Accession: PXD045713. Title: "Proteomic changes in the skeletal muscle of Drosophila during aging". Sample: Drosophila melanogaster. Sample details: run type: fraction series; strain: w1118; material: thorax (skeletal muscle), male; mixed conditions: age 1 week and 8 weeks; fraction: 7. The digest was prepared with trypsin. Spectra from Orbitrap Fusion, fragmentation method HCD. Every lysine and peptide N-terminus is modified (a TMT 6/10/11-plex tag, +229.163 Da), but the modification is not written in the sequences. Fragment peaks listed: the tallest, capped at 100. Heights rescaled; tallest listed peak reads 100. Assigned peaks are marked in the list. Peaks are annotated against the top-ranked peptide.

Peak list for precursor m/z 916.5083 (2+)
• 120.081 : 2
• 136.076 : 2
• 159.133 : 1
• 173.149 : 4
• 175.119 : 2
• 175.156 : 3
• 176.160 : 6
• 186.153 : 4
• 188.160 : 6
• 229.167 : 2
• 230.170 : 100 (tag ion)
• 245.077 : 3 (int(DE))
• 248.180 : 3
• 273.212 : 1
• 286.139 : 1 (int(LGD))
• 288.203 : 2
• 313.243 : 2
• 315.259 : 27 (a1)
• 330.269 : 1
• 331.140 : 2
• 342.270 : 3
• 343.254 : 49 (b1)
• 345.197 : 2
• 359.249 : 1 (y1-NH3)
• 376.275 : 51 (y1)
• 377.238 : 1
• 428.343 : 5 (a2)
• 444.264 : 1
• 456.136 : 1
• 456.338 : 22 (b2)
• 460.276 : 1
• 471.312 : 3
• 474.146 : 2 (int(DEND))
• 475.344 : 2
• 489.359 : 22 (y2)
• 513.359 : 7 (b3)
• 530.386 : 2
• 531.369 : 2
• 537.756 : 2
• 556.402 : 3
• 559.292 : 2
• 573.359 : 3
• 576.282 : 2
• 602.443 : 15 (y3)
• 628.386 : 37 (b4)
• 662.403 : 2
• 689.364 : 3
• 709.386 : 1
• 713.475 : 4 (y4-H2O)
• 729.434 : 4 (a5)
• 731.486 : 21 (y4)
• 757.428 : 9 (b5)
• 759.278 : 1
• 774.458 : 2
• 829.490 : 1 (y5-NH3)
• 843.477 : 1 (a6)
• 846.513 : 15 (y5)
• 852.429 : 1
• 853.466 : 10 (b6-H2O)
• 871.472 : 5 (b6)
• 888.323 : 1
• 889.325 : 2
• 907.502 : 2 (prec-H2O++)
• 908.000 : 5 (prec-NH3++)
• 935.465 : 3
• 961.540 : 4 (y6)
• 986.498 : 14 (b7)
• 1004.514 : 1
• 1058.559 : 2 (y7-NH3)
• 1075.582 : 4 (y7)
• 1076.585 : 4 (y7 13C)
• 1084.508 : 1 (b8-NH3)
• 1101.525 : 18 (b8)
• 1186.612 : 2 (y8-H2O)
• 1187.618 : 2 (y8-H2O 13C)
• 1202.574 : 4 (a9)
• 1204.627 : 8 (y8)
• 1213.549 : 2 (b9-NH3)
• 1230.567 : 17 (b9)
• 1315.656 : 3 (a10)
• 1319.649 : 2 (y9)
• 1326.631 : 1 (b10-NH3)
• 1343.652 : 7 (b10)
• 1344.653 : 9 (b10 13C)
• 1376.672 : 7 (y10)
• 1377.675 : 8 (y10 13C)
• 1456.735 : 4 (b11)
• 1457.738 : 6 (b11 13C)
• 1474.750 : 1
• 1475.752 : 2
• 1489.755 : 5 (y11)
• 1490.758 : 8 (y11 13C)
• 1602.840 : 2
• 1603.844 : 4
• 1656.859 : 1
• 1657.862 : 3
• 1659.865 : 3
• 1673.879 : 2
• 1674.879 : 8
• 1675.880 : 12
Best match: LLGDENDDELLK
Confidence: firm
Chemical formula: C74[13C]8H136N16[15N]2O28; Calculated mass: 1830.9981 Da; Mass error: +2.2 ppm; Precursor neutral mass: 1831.002 Da; Residues the ladder does not order: none